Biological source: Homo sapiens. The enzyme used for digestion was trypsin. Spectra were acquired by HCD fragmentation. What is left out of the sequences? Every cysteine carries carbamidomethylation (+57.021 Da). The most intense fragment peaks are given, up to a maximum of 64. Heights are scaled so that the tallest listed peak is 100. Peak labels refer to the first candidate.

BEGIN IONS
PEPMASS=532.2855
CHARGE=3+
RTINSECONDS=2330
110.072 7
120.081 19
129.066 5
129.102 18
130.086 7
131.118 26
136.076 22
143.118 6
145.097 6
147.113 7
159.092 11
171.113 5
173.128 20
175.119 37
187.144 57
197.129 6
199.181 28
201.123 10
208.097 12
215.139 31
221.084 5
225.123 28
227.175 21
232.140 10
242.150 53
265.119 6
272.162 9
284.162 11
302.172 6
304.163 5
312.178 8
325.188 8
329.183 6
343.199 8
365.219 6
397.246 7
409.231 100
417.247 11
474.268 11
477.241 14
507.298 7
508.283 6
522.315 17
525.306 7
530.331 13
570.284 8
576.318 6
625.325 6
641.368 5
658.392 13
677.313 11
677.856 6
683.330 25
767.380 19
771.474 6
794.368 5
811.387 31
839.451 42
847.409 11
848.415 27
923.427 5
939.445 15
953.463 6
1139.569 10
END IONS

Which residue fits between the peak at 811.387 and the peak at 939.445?
The observed gap, 128.058, agrees with the residue mass of glutamine (Q), 128.059.

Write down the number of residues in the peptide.
Length: 13 residues.

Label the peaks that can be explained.
110.072  imm. H
175.119  y1
225.123  b2-NH3
242.150  b2
284.162  int. TLS-H2O
302.172  int. TLS
312.178  y2
325.188  b3-H2O
329.183  int. SIQ
343.199  b3
409.231  y3
522.315  y4
525.306  b5-H2O
570.284  y9^2+
794.368  y6-NH3
811.387  y6
939.445  y7
1139.569  y9

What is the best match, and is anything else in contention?
LQTLSIQQ[+0.9840]CLPHR (prob. 98%)

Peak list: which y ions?
y1, y2, y3, y4, y6, y7 and y9.

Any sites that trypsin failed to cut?
No site was missed.

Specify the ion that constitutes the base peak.
The peak at m/z 409.231 is assigned to y3, which represents the last 3 residues (PHR), charge 1+.